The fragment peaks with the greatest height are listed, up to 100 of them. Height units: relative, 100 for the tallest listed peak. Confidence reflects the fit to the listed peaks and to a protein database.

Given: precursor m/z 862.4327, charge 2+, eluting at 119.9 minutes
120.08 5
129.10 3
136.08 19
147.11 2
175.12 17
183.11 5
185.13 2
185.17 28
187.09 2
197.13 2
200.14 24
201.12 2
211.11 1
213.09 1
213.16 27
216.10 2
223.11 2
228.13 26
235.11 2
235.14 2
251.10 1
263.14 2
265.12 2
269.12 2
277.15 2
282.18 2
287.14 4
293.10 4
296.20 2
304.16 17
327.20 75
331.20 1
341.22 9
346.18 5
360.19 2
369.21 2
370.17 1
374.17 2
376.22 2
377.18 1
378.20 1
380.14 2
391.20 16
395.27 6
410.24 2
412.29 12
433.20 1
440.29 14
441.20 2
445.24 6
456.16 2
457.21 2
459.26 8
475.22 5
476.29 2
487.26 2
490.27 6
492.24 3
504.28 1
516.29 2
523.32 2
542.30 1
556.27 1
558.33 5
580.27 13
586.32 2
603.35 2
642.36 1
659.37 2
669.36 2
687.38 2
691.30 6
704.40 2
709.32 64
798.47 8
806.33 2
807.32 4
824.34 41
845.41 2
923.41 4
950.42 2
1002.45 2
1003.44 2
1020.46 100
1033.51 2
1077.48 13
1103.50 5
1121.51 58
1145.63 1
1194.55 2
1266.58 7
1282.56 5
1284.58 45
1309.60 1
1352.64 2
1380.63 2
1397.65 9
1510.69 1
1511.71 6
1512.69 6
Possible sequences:
1) VLNLYTPVN(deam)EFEER (near certain, 99%)
Chemical formula: C78H118N18O26 | Monoisotopic mass: 1722.8465 Da | Matched intensity: 81% | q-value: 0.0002 | Species: Mus musculus | Measured neutral mass: 1722.851 Da | Order not shown by the fragments: V1-L2
Assigned peaks: {"imm. F": 120.08, "imm. Y": 136.08, "y1": 175.12, "a2": 185.17, "PV internal": 197.13, "LN-CO internal": 200.14, "b2": 213.16, "LN internal": 228.13, "YT internal": 265.12, "LY internal": 277.15, "y2-NH3": 287.14, "y2": 304.16, "b3": 327.20, "LNL internal": 341.22, "LYT-H2O internal": 360.19, "LYT internal": 378.20, "NLY internal": 391.20, "a4": 412.29, "y3": 433.20, "b4": 440.29, "PVN(deam)E internal": 441.20, "NLYT internal": 492.24, "LNLY internal": 504.28, "y4": 580.27, "b5-NH3": 586.32, "b5": 603.35, "b6-NH3": 687.38, "y5-H2O": 691.30, "b6": 704.40, "y5": 709.32, "y6-H2O": 806.33, "y6-NH3": 807.32, "y6": 824.34, "y7": 923.41, "y8-H2O": 1002.45, "y8-NH3": 1003.44, "y8": 1020.46, "y9-H2O": 1103.50, "y9": 1121.51, "y10-H2O": 1266.58, "y10": 1284.58, "y11-NH3": 1380.63, "y11": 1397.65, "y12": 1511.71}

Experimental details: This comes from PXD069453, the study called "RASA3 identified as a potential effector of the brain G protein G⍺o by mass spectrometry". This sample is of Mus musculus origin. Whole brain lysate pretreated with GDP or GTPγS; anti-Gαo or control IgG crosslinked-bead IP; short SDS-PAGE gel plug, in-gel trypsin digestion; nanoACQUITY UPLC C18, Q Exactive Plus DDA HCD. The sample: material: whole brain lysate immunoprecipitate; treatment: anti-Gαo IP, GDP; dose: 100 µM nucleotide; extract: gel plug in-gel tryptic digest. Proteolysis was carried out with trypsin. The data come from Q Exactive Plus.